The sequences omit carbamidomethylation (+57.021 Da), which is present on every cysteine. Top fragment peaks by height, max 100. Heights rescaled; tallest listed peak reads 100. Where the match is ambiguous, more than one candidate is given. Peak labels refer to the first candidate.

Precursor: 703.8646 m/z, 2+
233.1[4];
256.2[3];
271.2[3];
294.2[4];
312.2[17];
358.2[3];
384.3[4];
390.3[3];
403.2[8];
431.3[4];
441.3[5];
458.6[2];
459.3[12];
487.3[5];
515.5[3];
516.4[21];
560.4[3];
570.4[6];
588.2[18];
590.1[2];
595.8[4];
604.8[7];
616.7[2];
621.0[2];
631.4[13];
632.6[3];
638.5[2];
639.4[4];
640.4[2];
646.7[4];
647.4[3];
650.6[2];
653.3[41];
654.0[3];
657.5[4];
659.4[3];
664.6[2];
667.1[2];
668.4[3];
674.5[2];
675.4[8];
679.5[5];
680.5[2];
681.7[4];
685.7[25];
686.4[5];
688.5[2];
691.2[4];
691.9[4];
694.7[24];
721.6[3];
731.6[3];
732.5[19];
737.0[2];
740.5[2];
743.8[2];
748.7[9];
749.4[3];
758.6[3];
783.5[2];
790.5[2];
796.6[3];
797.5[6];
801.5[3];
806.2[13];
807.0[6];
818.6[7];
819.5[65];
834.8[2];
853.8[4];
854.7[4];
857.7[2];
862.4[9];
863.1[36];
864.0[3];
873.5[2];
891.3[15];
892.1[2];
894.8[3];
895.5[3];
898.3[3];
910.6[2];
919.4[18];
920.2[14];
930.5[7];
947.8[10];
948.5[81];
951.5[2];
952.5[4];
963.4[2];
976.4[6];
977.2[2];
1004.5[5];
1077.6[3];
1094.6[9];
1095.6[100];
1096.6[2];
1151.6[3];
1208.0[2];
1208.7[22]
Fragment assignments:
ion	m/z
y2 +AR[Label:13C(6)15N(4)]	256.2
y3 +F	403.2
y4 +L	516.4
y5 +D	631.4
y6 +T	732.5
y7 +S	819.5
y8 +E	948.5
y9 +F	1095.6
y10 +I	1208.7
y11 2+ +P	653.3
b3 +TPI	312.2
b4 +F	459.3
b5 +E	588.2
b6 +S	675.4
b8 +TD	891.3
b9 +L	1004.5
b10 +F	1151.6
y7-H2O	801.5
y8-H2O	930.5
y9-H2O	1077.6
b3-H2O	294.2
b4-H2O	441.3
b5-H2O	570.4
b8-H2O	873.5
a4	431.3
a5	560.4
a6	647.4
y9 isotope	1096.6
Likeliest peptide: TPIFESTDLFAR[Label:13C(6)15N(4)], probability 99%
Modifications: a heavy SILAC label on R12 | Calculated mass: 1405.7117 Da | Share of listed intensity explained: 58% | Cleavages seen: 10 of 11 | Organism: Staphylococcus aureus | Residues the ladder does not order: A11-R12

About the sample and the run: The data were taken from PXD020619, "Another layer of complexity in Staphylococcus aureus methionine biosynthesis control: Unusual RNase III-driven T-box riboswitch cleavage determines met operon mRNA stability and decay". organism=Staphylococcus aureus subsp. aureus str. Newman. The protease here was trypsin. Fragmentation used: CID. The fragment scans are low resolution (about ±0.5 m/z).